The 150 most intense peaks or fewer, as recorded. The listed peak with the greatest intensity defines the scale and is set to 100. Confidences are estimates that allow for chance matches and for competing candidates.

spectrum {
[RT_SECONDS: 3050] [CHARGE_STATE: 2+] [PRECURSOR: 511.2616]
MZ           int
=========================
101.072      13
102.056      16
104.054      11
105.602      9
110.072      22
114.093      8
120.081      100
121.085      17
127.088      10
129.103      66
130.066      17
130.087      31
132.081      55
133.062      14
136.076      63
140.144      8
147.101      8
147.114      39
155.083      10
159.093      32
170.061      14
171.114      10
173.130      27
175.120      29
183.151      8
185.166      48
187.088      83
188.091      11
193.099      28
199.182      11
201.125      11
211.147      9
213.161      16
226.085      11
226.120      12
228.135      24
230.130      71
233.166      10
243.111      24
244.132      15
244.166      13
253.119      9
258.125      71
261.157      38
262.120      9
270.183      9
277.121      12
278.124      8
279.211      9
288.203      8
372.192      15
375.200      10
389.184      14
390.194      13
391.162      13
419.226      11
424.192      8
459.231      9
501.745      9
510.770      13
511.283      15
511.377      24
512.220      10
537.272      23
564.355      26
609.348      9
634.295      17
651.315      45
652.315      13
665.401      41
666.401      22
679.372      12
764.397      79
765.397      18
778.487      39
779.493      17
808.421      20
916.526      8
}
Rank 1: AWLNFENK (very high)
Molecular formula: C48H68N12O13
Precursor mass error: +5.6 ppm
Bonds covered: 6 of 7
Protein: Intron-encoded DNA endonuclease aI4 (AI4, P03878)
Residues: 545-552
Species: Saccharomyces cerevisiae
Observed mass: 1020.509 Da
Peak assignments:
- 147.114: y1 +K
- 261.157: y2 +N
- 390.194: y3 +E
- 537.272: y4 +F
- 651.315: y5 +N
- 764.397: y6 +L
- 258.125: b2 +AW
- 129.103: y1-H2O
- 130.087: y1-NH3
- 244.132: y2-NH3
- 372.192: y3-H2O
- 634.295: y5-NH3
- 230.130: a2
- 391.162: internal NFE
- 102.056: imm. E
- 120.081: imm. F
- 159.093: imm. W
- 121.085: imm. F M+1
- 652.315: y5 M+1
- 765.397: y6 M+1

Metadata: Organism: Saccharomyces cerevisiae. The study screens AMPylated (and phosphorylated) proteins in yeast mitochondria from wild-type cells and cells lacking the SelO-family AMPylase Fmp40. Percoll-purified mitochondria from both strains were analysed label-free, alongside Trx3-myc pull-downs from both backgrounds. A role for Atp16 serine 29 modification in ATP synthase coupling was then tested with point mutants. Experimental condition: material: mitochondria; genotype: wild type; method: Orbitrap Exploris 480, DDA positive mode. Enzyme: trypsin. For these spectra the fragmentation method was HCD.